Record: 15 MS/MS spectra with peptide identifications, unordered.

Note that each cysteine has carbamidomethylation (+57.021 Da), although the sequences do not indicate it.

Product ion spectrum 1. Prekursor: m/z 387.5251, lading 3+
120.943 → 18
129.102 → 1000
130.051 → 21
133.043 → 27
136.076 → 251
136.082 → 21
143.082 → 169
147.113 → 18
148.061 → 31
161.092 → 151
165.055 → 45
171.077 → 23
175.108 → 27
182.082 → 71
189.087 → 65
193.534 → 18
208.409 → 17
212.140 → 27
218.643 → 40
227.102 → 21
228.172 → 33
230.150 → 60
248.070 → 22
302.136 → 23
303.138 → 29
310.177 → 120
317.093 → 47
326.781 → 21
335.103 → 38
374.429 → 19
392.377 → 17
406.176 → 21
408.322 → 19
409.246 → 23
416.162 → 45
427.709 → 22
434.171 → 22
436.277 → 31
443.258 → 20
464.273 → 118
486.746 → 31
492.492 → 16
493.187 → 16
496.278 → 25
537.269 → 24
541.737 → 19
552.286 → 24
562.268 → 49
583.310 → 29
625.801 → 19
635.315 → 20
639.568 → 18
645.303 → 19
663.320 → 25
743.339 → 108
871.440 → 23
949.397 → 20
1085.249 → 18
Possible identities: {"STTKCSSVKY": "99%"}
Peak assignments:
m/z 133.04: imm(C(cam))
m/z 136.08: imm(Y)
m/z 161.09: a2
m/z 171.08: b2-H2O
m/z 182.08: y1
m/z 189.09: b2
m/z 310.18: y2
m/z 317.09: internal CSS-H2O
m/z 335.10: internal CSS
m/z 409.25: y3
m/z 427.71: y7-NH3^2
m/z 434.17: internal CSSV
m/z 486.75: y8^2
m/z 496.28: y4
m/z 537.27: y9^2
m/z 583.31: y5
m/z 743.34: y6
m/z 871.44: y7

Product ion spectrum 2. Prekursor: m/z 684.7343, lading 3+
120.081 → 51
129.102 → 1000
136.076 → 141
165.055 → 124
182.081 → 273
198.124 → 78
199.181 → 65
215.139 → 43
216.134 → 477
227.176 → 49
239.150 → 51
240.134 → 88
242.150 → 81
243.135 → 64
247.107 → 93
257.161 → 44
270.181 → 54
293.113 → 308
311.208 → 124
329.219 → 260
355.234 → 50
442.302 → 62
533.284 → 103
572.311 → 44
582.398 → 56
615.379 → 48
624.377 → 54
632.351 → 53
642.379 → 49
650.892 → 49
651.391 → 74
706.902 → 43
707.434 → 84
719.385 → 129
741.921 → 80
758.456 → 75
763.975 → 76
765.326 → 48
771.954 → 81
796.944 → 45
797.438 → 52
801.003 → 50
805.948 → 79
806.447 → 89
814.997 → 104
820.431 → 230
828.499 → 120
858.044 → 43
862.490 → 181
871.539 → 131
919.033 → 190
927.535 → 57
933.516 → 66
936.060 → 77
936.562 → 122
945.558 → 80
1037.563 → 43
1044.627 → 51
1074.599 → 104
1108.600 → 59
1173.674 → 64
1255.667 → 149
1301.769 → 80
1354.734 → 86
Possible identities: {"SKIIQKVFASRKELLEY": "99%"}
Peak assignments:
m/z 120.08: imm(F)
m/z 136.08: imm(Y)
m/z 182.08: y1
m/z 198.12: b2-H2O
m/z 199.18: internal II-CO
m/z 215.14: internal EL-CO
m/z 216.13: b2
m/z 227.18: internal II
m/z 242.15: internal IQ
m/z 243.14: internal EL
m/z 257.16: internal QK
m/z 293.11: y2-H2O
m/z 311.21: b3-H2O
m/z 329.22: b3
m/z 355.23: internal IIQ
m/z 442.30: b4
m/z 741.92: y12^2
m/z 758.46: b13^2
m/z 796.94: y13-H2O^2
m/z 797.44: y13-NH3^2
m/z 805.95: y13^2
m/z 806.45: y13^2+i
m/z 815.00: b14^2
m/z 862.49: y14^2
m/z 871.54: b15^2
m/z 919.03: y15^2
m/z 936.06: b16^2
m/z 936.56: b16^2+i
m/z 1037.56: y8
m/z 1108.60: y9
m/z 1255.67: y10
m/z 1354.73: y11

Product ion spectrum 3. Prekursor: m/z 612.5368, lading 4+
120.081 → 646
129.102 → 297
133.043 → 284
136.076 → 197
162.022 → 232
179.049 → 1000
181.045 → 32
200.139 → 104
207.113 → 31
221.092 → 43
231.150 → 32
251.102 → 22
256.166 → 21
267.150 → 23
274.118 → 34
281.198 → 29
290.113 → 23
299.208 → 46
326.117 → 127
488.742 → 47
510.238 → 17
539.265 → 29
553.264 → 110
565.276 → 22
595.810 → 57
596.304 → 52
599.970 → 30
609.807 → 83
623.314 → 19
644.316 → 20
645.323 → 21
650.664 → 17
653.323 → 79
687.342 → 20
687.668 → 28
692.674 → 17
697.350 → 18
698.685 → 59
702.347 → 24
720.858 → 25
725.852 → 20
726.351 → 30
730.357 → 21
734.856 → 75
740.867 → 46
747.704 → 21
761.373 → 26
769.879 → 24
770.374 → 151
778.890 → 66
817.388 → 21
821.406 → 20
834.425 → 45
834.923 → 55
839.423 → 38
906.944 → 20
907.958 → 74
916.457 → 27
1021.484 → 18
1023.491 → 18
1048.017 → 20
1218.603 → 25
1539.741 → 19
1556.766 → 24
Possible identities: {"AKVCHKDHEISYAKYGSFFC": "99%"}
Peak assignments:
m/z 120.08: imm(F)
m/z 133.04: imm(C(cam))
m/z 136.08: imm(Y)
m/z 179.05: y1
m/z 200.14: b2
m/z 221.09: internal YG
m/z 251.10: internal SY
m/z 281.20: b3-H2O
m/z 299.21: b3
m/z 326.12: y2
m/z 488.74: b8^2
m/z 553.26: b9^2
m/z 596.30: b5
m/z 609.81: b10^2
m/z 644.32: b11-H2O^2
m/z 653.32: b11^2
m/z 725.85: b12-H2O^2
m/z 726.35: b12-NH3^2
m/z 734.86: b12^2
m/z 761.37: b13-H2O^2
m/z 770.37: b13^2
m/z 821.41: b7-H2O
m/z 834.43: b14^2
m/z 834.92: b14^2+i
m/z 839.42: b7
m/z 906.94: b15-H2O^2
m/z 1218.60: b10
m/z 1539.74: b13

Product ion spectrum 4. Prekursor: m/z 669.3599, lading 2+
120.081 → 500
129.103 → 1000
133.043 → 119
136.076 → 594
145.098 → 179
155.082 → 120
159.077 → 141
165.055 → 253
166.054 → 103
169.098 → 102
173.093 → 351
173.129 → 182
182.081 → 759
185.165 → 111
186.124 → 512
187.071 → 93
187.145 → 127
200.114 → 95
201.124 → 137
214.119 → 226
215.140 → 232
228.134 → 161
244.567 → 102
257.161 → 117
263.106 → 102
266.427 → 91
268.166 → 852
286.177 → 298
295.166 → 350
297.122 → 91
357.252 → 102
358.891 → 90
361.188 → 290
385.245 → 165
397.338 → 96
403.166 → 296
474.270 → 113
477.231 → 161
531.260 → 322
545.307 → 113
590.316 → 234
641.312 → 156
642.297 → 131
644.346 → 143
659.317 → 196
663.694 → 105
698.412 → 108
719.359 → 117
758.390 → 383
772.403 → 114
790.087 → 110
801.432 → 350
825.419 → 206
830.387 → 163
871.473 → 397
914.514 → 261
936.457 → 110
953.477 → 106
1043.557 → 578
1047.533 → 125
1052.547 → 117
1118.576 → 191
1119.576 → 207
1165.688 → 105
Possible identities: {"ATIVQKCLEIY": "99%"}
Peak assignments:
m/z 133.04: imm(C(cam))
m/z 136.08: imm(Y)
m/z 145.10: a2
m/z 155.08: b2-H2O
m/z 173.09: b2
m/z 182.08: y1
m/z 268.17: b3-H2O
m/z 286.18: b3
m/z 295.17: y2
m/z 357.25: a4
m/z 385.25: b4
m/z 403.17: internal CLE
m/z 531.26: internal KCLE
m/z 801.43: b7
m/z 825.42: y6
m/z 914.51: b8
m/z 936.46: y7-NH3
m/z 953.48: y7
m/z 1043.56: b9
m/z 1052.55: y8

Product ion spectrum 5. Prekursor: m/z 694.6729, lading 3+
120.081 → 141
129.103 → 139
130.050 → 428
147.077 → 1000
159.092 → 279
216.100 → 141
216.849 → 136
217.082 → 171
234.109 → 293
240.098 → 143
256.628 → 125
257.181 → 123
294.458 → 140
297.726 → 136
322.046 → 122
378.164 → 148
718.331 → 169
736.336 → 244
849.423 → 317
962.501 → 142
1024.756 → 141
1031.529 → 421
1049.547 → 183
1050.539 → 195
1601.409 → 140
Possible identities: {"EQVQHNLLSPPFGWASGSQ": "90%"}
Peak assignments:
m/z 120.08: imm(F)
m/z 130.05: y1-NH3
m/z 147.08: y1
m/z 159.09: imm(W)
m/z 216.10: y2-H2O
m/z 217.08: y2-NH3
m/z 234.11: y2
m/z 240.10: b2-H2O
m/z 378.16: y4
m/z 718.33: b6-H2O
m/z 736.34: b6
m/z 849.42: b7
m/z 962.50: b8
m/z 1031.53: b9-H2O
m/z 1049.55: b9

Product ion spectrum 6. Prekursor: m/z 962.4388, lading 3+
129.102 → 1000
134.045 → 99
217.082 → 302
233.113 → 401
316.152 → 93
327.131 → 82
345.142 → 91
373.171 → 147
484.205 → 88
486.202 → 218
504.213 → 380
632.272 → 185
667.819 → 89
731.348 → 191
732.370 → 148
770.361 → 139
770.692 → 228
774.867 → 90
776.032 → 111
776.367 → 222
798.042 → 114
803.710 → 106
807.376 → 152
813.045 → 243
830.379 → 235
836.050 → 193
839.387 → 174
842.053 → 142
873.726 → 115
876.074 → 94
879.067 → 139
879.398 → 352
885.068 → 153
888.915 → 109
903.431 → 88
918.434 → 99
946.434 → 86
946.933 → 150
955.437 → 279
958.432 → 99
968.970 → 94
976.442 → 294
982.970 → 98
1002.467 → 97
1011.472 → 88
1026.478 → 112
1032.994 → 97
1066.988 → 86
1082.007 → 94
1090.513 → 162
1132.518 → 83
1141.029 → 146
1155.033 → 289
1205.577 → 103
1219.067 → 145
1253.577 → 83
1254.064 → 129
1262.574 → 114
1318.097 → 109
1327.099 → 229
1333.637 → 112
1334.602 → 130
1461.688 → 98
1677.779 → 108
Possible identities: {"DEKMQSSGIPNGGHIRQESQEQSEVD": "99%"}
Peak assignments:
m/z 134.05: y1
m/z 217.08: a2
m/z 233.11: y2
m/z 316.15: internal SEV
m/z 327.13: internal QES-H2O
m/z 345.14: internal QES
m/z 373.17: b3
m/z 486.20: b4-H2O
m/z 504.21: b4
m/z 632.27: b5
m/z 776.37: b15^2
m/z 946.43: y17-H2O^2
m/z 946.93: y17-NH3^2
m/z 955.44: y17^2
m/z 958.43: b9-H2O
m/z 976.44: b9
m/z 982.97: b18^2
m/z 1026.48: b19^2
m/z 1082.01: b20-NH3^2
m/z 1090.51: b20^2
m/z 1155.03: b21^2
m/z 1219.07: b22^2
m/z 1253.58: b23-H2O^2
m/z 1254.06: b23-NH3^2
m/z 1262.57: b23^2
m/z 1318.10: b24-H2O^2
m/z 1327.10: b24^2

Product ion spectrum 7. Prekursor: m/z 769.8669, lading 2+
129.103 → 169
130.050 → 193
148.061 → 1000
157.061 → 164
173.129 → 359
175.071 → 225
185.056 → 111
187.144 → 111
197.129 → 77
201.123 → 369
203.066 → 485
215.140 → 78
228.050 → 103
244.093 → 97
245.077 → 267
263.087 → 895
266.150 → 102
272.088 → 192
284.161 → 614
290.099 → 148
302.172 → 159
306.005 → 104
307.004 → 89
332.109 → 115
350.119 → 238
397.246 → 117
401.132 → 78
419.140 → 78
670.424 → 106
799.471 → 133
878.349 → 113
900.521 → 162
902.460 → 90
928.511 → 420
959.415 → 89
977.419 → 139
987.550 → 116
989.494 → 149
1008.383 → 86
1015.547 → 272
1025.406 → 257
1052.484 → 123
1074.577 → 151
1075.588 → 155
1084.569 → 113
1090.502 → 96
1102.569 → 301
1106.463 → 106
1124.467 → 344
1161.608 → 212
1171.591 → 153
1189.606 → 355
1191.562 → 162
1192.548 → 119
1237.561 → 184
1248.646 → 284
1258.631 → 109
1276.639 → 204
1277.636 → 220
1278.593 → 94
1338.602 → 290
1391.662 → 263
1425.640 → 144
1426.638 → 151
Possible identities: {"LSTLVREESSSSDE": "99%"}
Peak assignments:
m/z 130.05: y1-H2O
m/z 148.06: y1
m/z 157.06: internal SS-H2O
m/z 173.13: a2
m/z 175.07: internal SS
m/z 185.06: internal SD-H2O
m/z 187.14: internal TL-CO
m/z 197.13: internal TL-H2O
m/z 201.12: b2
m/z 203.07: internal SD
m/z 215.14: internal TL
m/z 245.08: y2-H2O
m/z 263.09: y2
m/z 272.09: internal SSD-H2O
m/z 284.16: b3-H2O
m/z 290.10: internal SSD
m/z 302.17: b3
m/z 332.11: y3-H2O
m/z 350.12: y3
m/z 397.25: b4-H2O
m/z 419.14: y4-H2O
m/z 670.42: b6
m/z 799.47: b7
m/z 900.52: a8
m/z 928.51: b8
m/z 987.55: a9
m/z 1008.38: y9-NH3
m/z 1015.55: b9
m/z 1025.41: y9
m/z 1074.58: a10
m/z 1075.59: a10+i
m/z 1084.57: b10-H2O
m/z 1102.57: b10
m/z 1106.46: y10-H2O
m/z 1124.47: y10
m/z 1161.61: a11
m/z 1171.59: b11-H2O
m/z 1189.61: b11
m/z 1237.56: y11
m/z 1248.65: a12
m/z 1258.63: b12-H2O
m/z 1276.64: b12
m/z 1277.64: b12+i
m/z 1338.60: y12
m/z 1391.66: b13
m/z 1425.64: y13
m/z 1426.64: y13+i

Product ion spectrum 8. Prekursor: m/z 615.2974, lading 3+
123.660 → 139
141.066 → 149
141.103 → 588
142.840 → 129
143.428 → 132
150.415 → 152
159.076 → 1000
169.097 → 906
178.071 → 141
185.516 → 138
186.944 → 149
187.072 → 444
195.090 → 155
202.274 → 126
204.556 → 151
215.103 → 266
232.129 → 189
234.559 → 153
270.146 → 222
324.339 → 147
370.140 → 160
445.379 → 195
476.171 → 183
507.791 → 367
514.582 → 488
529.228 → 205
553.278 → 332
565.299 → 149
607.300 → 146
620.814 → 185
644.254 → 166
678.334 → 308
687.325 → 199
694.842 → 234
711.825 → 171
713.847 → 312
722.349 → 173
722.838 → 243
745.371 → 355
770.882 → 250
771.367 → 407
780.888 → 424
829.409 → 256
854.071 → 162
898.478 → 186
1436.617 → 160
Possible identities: {"DAPATSGDN(+0.98)NRKVVDANV": "85%", "DAPATSGDNN(+0.98)RKVVDANV": "10%"}
Peak assignments (first sequence):
m/z 159.08: a2
m/z 187.07: b2
m/z 215.10: y2-NH3
m/z 232.13: y2
m/z 270.15: internal PAT
m/z 507.79: y9^2
m/z 529.23: internal PATSGD
m/z 553.28: y16^3
m/z 565.30: y10^2
m/z 694.84: y13^2
m/z 713.85: b14^2
m/z 745.37: y14^2
m/z 771.37: b15^2
m/z 780.89: y15^2
m/z 829.41: y16^2

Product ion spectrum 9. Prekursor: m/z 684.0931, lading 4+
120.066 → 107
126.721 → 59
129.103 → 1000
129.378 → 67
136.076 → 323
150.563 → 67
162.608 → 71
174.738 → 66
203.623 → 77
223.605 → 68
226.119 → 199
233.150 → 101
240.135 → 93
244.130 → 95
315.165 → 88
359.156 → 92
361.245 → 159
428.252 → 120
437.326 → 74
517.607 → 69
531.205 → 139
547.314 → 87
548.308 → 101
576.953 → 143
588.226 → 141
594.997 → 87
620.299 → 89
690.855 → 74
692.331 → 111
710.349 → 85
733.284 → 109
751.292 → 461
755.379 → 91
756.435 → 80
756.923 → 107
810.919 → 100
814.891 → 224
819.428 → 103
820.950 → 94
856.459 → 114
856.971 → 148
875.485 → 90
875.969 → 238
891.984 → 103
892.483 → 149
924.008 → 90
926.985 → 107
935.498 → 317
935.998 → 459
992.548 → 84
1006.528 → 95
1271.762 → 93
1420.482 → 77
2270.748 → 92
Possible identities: {"DKDGN(+0.98)GYISAAELRHVMTNLGEKLT": "95%"}
Peak assignments:
m/z 120.07: y1
m/z 136.08: imm(Y)
m/z 226.12: b2-H2O
m/z 233.15: y2
m/z 244.13: b2
m/z 315.17: internal GEK
m/z 359.16: b3
m/z 361.25: y3
m/z 428.25: internal LGEK
m/z 531.21: b5
m/z 547.31: y5
m/z 588.23: b6
m/z 595.00: y16^3
m/z 620.30: b17^3
m/z 733.28: b7-H2O
m/z 751.29: b7
m/z 814.89: b15^2
m/z 820.95: y14^2
m/z 856.46: y15^2
m/z 875.49: y8
m/z 891.98: y16^2
m/z 892.48: y16^2+i
m/z 926.99: y17-NH3^2
m/z 935.50: y17^2
m/z 936.00: y17^2+i
m/z 1006.53: y9

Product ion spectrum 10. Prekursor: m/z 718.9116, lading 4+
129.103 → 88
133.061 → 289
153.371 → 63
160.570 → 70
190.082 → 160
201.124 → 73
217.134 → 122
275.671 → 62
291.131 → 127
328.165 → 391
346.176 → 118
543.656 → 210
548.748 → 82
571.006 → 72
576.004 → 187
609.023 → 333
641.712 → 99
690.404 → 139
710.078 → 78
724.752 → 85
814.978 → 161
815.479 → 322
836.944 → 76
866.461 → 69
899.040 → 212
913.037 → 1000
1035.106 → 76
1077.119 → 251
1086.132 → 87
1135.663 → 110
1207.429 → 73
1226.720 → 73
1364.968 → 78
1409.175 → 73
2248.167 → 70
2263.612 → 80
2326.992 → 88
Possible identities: {"DSSKRKLTLTRLASAPVPFTVLSLTGN": "90%"}
Peak assignments:
m/z 133.06: y1
m/z 190.08: y2
m/z 201.12: internal TV
m/z 291.13: y3
m/z 328.17: internal PFT-H2O
m/z 346.18: internal PFT
m/z 543.66: b15^3
m/z 576.00: b16^3
m/z 609.02: b17^3
m/z 690.40: b19^3
m/z 814.98: b15^2
m/z 815.48: b7
m/z 913.04: b17^2
m/z 1035.11: b19^2
m/z 1077.12: b20-NH3^2
m/z 1086.13: y21^2
m/z 1226.72: b23-NH3^2

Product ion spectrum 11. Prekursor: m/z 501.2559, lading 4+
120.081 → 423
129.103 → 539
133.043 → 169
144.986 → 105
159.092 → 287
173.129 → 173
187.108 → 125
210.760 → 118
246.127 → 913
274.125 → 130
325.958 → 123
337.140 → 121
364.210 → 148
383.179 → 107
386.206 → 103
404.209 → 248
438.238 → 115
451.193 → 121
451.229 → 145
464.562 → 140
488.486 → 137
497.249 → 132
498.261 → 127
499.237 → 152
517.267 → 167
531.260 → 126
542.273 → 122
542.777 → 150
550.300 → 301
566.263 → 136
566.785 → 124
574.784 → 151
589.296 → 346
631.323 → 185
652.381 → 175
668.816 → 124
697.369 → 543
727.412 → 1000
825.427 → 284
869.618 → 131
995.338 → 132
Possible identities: {"NNRNNKIDAHQFFERV": "90%"}
Peak assignments:
m/z 120.08: imm(F)
m/z 386.21: y3-NH3
m/z 404.21: y6-H2O^2
m/z 499.24: b4
m/z 517.27: y8^2
m/z 550.30: y4
m/z 566.26: y9-NH3^2
m/z 574.78: y9^2
m/z 589.30: b10^2
m/z 631.32: y10^2
m/z 697.37: y5
m/z 825.43: y6

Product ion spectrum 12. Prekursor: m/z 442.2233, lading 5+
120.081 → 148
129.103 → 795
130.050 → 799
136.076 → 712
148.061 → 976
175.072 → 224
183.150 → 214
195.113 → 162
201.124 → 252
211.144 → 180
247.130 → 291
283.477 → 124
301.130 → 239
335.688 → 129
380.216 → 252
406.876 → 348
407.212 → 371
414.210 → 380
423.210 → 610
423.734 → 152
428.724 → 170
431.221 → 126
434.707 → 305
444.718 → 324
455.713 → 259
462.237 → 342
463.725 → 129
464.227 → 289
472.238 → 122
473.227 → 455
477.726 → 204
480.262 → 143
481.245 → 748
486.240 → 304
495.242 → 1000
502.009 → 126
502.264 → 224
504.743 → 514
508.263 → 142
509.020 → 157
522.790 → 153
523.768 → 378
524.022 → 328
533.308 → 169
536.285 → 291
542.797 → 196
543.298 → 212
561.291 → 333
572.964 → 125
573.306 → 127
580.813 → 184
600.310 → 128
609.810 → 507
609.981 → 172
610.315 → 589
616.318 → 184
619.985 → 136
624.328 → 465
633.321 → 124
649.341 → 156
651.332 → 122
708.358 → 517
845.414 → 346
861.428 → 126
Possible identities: {"DSNSRRATTPLYHGFKEVE": "99%"}
Peak assignments:
m/z 120.08: imm(F)
m/z 130.05: y1-H2O
m/z 136.08: imm(Y)
m/z 148.06: y1
m/z 175.07: a2
m/z 183.15: internal PL-CO
m/z 211.14: internal PL
m/z 247.13: y2
m/z 301.13: internal YH
m/z 406.88: y10^3
m/z 407.21: y10^3+i
m/z 414.21: y7-H2O^2
m/z 423.21: y7^2
m/z 444.72: b8^2
m/z 462.24: internal GFKE
m/z 486.24: b9-H2O^2
m/z 495.24: b9^2
m/z 504.74: y8^2
m/z 561.29: y9^2
m/z 600.31: b11^2
m/z 609.81: y10^2
m/z 610.32: y10^2+i
m/z 633.32: y5-H2O
m/z 651.33: y5
m/z 708.36: y6
m/z 845.41: y7

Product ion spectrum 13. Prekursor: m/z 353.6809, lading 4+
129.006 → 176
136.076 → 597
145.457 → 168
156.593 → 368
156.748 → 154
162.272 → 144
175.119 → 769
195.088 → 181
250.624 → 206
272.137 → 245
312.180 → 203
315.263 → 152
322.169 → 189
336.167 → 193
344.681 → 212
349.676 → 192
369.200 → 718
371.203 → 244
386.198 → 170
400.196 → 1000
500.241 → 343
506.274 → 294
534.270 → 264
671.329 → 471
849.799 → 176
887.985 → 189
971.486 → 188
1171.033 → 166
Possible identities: {"DRVYHQLMGHR": "99%"}
Peak assignments:
m/z 136.08: imm(Y)
m/z 156.59: y2^2
m/z 175.12: y1
m/z 195.09: internal GH
m/z 250.62: y4^2
m/z 272.14: b2
m/z 312.18: y2
m/z 336.17: b5^2
m/z 369.20: y3
m/z 371.20: b3
m/z 400.20: b6^2
m/z 500.24: y4
m/z 506.27: a4
m/z 534.27: b4
m/z 671.33: b5

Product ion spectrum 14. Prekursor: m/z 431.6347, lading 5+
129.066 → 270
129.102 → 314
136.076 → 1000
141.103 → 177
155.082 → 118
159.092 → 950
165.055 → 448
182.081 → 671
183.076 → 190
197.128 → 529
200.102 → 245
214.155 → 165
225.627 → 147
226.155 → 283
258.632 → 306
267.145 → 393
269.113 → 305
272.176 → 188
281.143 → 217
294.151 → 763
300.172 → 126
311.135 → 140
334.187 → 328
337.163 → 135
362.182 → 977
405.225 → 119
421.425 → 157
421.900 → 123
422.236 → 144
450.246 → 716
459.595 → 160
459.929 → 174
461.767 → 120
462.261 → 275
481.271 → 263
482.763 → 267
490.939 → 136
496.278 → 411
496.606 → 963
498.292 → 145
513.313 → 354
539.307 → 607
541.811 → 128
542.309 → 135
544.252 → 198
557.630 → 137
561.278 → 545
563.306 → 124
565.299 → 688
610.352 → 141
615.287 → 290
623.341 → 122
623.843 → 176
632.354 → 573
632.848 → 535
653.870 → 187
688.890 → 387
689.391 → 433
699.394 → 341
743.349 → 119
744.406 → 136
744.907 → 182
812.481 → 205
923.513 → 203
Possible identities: {"EIHAQAQLWLKRDPKASY": "90%"}
Peak assignments:
m/z 136.08: imm(Y)
m/z 159.09: imm(W)
m/z 182.08: y1
m/z 269.11: y2
m/z 281.14: b5-H2O^2
m/z 337.16: internal HAQ
m/z 362.18: b3-H2O
m/z 421.90: y10^3
m/z 422.24: y10^3+i
m/z 450.25: internal IHAQ
m/z 459.60: y11^3
m/z 459.93: y11^3+i
m/z 482.76: y8^2
m/z 513.31: internal LKRD
m/z 539.31: y9^2
m/z 561.28: b5-H2O
m/z 565.30: y5
m/z 623.34: y10-H2O^2
m/z 623.84: y10-H2O^2+i
m/z 688.89: y11^2
m/z 689.39: y11^2+i
m/z 744.41: y12-NH3^2
m/z 744.91: y12-NH3^2+i

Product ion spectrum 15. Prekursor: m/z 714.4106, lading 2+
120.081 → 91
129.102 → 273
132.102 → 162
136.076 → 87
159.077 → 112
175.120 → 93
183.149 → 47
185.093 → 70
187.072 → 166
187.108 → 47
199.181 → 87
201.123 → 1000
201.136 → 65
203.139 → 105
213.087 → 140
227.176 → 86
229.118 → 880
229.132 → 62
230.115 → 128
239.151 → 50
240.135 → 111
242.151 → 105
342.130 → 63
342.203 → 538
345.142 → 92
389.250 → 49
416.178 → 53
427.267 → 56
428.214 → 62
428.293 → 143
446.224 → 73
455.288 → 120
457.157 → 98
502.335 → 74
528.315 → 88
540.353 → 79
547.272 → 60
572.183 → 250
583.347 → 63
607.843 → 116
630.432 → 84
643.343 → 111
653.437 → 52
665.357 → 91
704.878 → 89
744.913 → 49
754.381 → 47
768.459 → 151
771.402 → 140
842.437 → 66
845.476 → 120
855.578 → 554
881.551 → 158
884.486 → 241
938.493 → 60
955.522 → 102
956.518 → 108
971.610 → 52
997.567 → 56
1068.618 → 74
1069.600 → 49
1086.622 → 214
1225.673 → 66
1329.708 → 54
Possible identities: {"DLILQKGITQN(+0.98)AL": "90%", "DLILQKGITQ(+0.98)NAL": "5%"}
Peak assignments (first sequence):
m/z 132.10: y1
m/z 159.08: internal N(+0.98)A-CO
m/z 187.07: internal N(+0.98)A
m/z 199.18: internal LI-CO
m/z 201.12: a2
m/z 203.14: y2
m/z 227.18: internal LI
m/z 229.12: b2
m/z 230.12: internal TQ
m/z 242.15: internal LQ
m/z 342.20: b3
m/z 345.14: internal TQN(+0.98)
m/z 416.18: internal TQN(+0.98)A
m/z 427.27: internal LQKG
m/z 428.21: y4-H2O
m/z 446.22: y4
m/z 455.29: b4
m/z 547.27: y5
m/z 583.35: b5
m/z 768.46: b7
m/z 845.48: y8
m/z 881.55: b8
m/z 955.52: y9-H2O
m/z 956.52: y9-NH3
m/z 1068.62: y10-H2O
m/z 1069.60: y10-NH3
m/z 1086.62: y10
m/z 1225.67: b11

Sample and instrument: Digested with Asp-N. The mass spectrometer used was Orbitrap Exploris 480, with HCD as the fragmentation method.